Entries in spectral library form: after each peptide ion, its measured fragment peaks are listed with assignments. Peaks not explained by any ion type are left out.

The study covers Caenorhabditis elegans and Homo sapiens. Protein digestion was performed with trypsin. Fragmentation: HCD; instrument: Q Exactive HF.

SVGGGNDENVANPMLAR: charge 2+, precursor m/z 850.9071
159.113   5585 [a2]
175.119   4709 [y1]
187.108   1855 [b2]
246.157   2968 [y2]
359.241   1847 [y3]
587.336   9999 [y5]
701.378   5068 [y6]
772.415   9809 [y7]
871.491   3056 [y8]
985.523   5346 [y9]
1114.577   2790 [y10]
1229.597   2571 [y11]
1514.698   2066 [y15]
Posterior probability: 0.99